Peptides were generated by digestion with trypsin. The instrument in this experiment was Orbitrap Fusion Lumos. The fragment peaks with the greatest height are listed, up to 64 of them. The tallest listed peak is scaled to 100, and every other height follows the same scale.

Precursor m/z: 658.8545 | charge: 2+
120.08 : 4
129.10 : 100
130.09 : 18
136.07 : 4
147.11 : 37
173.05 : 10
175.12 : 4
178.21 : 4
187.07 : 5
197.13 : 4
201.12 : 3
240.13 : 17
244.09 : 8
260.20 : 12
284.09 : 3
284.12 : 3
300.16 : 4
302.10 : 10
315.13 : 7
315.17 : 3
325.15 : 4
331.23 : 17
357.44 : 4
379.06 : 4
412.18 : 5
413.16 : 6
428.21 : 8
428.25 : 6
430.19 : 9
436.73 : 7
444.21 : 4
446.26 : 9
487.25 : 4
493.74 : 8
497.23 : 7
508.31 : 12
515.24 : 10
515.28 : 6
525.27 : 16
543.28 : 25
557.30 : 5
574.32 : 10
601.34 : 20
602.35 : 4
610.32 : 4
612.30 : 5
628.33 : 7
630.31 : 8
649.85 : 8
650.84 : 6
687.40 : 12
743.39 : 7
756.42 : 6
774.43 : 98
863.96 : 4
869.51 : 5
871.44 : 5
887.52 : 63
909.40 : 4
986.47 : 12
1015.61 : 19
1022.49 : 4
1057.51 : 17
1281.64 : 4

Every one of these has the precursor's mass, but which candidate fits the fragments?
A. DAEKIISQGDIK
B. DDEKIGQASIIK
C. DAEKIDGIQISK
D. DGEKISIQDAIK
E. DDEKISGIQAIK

DGEKISIQDAIK, choice D. In terms of matched b and y ions, the counts are 7 for A, 4 for B, 5 for C, 21 for D and 7 for E.

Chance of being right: 0.99
Fragment annotation:
- 129.10: y1-H2O
- 130.09: y1-NH3
- 147.11: y1
- 173.05: b2
- 187.07: internal GE
- 201.12: internal IS
- 244.09: internal QD
- 260.20: y2
- 284.09: b3-H2O
- 300.16: internal DAI
- 302.10: b3
- 315.13: internal QDA
- 315.17: internal GEK
- 331.23: y3
- 412.18: b4-H2O
- 413.16: b4-NH3
- 428.21: internal IQDA
- 428.25: y4-H2O
- 430.19: b4
- 444.21: internal SIQD
- 446.26: y4
- 493.74: b9++
- 508.31: y9++
- 515.28: a5
- 525.27: b5-H2O
- 543.28: b5
- 557.30: y5-NH3
- 574.32: y5
- 601.34: y11++
- 612.30: b6-H2O
- 630.31: b6
- 649.85: p-H2O++
- 687.40: y6
- 743.39: b7
- 756.42: y7-H2O
- 774.43: y7
- 869.51: y8-H2O
- 871.44: b8
- 887.52: y8
- 986.47: b9
- 1015.61: y9
- 1057.51: b10